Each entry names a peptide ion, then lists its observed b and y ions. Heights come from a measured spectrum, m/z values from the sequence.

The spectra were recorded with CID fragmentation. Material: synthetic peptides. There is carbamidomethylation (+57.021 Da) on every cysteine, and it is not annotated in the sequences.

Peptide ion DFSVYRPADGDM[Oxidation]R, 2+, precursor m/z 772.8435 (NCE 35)
<pre>
263.1026[1] "b2"
322.1544[30] "y2"
350.1347[1] "b3"
384.6874[1] "b6++"
389.1634[1] "y7++"
437.1813[1] "y3"
449.2031[1] "b4"
467.2140[1] "y8++"
494.2028[29] "y4"
526.2458[1] "b9++"
548.7457[2] "y9++"
554.7565[1] "b10++"
598.2798[2] "y10++"
609.2297[2] "y5"
612.2664[1] "b5"
612.2700[1] "b11++"
641.7959[3] "y11++"
680.2668[1] "y6"
715.3301[60] "y12++"
768.3675[1] "b6"
777.3196[1] "y7"
865.4203[1] "b7"
933.4207[1] "y8"
936.4574[7] "b8"
1051.4844[79] "b9"
1096.4840[1] "y9"
1108.5059[8] "b10"
1195.5525[1] "y10"
1223.5327[100] "b11"
1370.5681[2] "b12"
</pre>

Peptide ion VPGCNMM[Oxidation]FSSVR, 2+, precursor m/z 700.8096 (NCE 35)
<pre>
254.1499[1] "b3"
274.1874[2] "y2"
361.2194[5] "y3"
414.1806[2] "b4"
437.2015[1] "y7++"
448.2514[8] "y4"
494.2230[2] "y8++"
528.2235[2] "b5"
574.2383[1] "y9++"
595.3198[8] "y5"
651.2754[100] "y11++"
659.2640[2] "b6"
742.3552[2] "y6"
806.2994[2] "b7"
873.3958[3] "y7"
953.3678[6] "b8"
987.4387[8] "y8"
1040.3998[1] "b9"
1127.4319[1] "b10"
1147.4692[2] "y9"
1204.4907[14] "y10"
1226.5002[4] "b11"
1301.5436[1] "y11"
</pre>

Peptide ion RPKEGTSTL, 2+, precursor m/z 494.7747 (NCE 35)
<pre>
233.1496[40] "y2"
254.1611[100] "b2"
320.1816[6] "y3"
335.1876[5] "b6++"
368.1978[2] "y7++"
378.7036[4] "b7++"
382.2561[30] "b3"
416.7242[15] "y8++"
429.2274[47] "b8++"
478.2508[6] "y5"
511.2987[26] "b4"
568.3202[19] "b5"
607.2933[7] "y6"
669.3679[22] "b6"
735.3883[54] "y7"
756.3999[34] "b7"
832.4411[19] "y8"
857.4476[8] "b8"
</pre>

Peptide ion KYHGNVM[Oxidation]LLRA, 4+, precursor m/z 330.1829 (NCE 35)
<pre>
143.7463[1] "b3+++"
180.1237[2] "y3++"
215.1159[1] "b3++"
236.6657[5] "y4++"
243.6266[1] "b4++"
246.1561[35] "y2"
282.8024[84] "b7+++"
292.1656[7] "b2"
300.6481[35] "b5++"
310.1834[86] "y5++"
350.1823[65] "b6++"
358.1918[5] "b9+++"
359.2401[65] "y3"
397.2097[2] "y10+++"
410.2255[48] "b10+++"
423.7000[100] "b7++"
429.2245[1] "b3"
445.2498[1] "y8++"
472.3242[74] "y4"
480.2420[30] "b8++"
486.2459[1] "b4"
595.3110[1] "y10++"
600.2889[1] "b5"
614.8346[1] "b10++"
619.3596[1] "y5"
718.4280[1] "y6"
832.4709[1] "y7"
846.3927[1] "b7"
</pre>

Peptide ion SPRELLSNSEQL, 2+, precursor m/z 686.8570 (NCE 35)
<pre>
260.1605[12] "y2"
341.1932[6] "b3"
348.7056[1] "b6++"
389.2031[3] "y3"
449.2431[1] "b8++"
470.2358[6] "b4"
476.2351[7] "y4"
557.2804[12] "b10++"
583.3198[21] "b5"
590.2780[9] "y5"
594.8146[4] "y10++"
621.3097[100] "b11++"
643.3409[13] "y11++"
677.3101[91] "y6"
696.4039[53] "b6"
783.4359[13] "b7"
790.3941[15] "y7"
897.4789[18] "b8"
903.4782[3] "y8"
984.5109[12] "b9"
1032.5208[2] "y9"
1113.5535[42] "b10"
1188.6219[1] "y10"
1241.6121[1] "b11"
</pre>